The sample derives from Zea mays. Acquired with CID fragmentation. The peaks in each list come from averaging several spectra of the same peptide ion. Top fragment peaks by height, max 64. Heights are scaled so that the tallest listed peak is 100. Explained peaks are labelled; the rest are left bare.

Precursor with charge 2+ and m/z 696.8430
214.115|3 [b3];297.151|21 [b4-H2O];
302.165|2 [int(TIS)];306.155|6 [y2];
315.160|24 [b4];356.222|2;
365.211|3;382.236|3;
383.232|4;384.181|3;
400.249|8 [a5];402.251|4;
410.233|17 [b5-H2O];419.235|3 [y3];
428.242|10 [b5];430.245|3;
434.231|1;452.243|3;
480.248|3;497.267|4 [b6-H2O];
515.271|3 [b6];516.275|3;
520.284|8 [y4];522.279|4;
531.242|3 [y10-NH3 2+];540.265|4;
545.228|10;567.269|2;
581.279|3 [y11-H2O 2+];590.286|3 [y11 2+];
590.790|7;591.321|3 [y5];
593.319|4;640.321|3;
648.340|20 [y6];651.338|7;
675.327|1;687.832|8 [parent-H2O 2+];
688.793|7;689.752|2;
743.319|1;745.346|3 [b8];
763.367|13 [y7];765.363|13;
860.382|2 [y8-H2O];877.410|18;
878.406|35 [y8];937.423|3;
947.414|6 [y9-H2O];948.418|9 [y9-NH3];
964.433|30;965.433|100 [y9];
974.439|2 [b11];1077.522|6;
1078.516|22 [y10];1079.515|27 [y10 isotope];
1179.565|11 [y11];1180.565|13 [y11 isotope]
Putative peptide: GGVTISN(+0.98)DGATIMR
Posterior probability: 0.99
Calculated monoisotopic mass: 1391.6715 Da; Intensity explained: 72%; Cleavages seen: 10 of 13; Residues the ladder does not order: G1-V3, M13-R14